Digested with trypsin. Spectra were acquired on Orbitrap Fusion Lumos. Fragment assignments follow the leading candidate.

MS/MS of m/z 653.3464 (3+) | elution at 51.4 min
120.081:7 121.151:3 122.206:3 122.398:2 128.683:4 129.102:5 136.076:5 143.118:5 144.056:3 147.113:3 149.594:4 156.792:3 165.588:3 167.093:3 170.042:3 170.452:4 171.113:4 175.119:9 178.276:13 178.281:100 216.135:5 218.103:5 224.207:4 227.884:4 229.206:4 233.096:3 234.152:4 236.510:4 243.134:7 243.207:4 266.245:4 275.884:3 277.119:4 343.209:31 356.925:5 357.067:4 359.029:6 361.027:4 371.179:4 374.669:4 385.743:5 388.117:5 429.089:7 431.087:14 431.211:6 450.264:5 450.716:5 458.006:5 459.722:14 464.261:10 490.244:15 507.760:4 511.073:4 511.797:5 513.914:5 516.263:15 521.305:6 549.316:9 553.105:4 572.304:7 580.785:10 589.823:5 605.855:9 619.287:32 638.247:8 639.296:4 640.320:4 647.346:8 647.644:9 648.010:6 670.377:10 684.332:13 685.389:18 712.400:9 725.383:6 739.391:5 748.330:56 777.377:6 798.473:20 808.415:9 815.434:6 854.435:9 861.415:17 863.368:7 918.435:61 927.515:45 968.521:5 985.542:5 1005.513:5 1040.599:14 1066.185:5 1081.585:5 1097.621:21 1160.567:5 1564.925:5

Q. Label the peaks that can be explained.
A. 175.12 y1 +R | 343.21 y3 +PA | 490.24 y4 +M[+15.9949] | 619.29 y5 +E | 748.33 y6 +E | 374.67 y6^2+ | 861.42 y7 +L | 431.21 y7^2+ | 918.44 y8 +G | 459.72 y8^2+ | 516.26 y9^2+ +I | 1160.57 y10 +E | 580.79 y10^2+ | 216.14 b2 +SK | 572.30 b5 +QDL | 685.39 b6 +L | 798.47 b7 +L | 927.52 b8 +E | 464.26 b8^2+ | 1040.60 b9 +I | 1097.62 b10 +G | 549.32 b10^2+ | 605.86 b11^2+ +L | 670.38 b12^2+ +E | 808.42 b14^2+ +EM[+15.9949] | 684.33 y6-64 | 854.44 y8-64 | 450.72 y8-18^2+ | 511.80 b9-18^2+ | 647.35 p-18^3+ | 143.12 IG-28 internal | 171.11 IG internal | 243.13 LE internal

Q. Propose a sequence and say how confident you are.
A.
1. SKQDLLLEIGLEEM[+15.9949]PAR [secure, 99%]

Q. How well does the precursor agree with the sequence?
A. The error is -0.8 ppm, given a calculated m/z of 653.3470.

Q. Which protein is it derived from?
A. Glycine--tRNA ligase beta subunit (glyS, P54381), residues 2 to 18.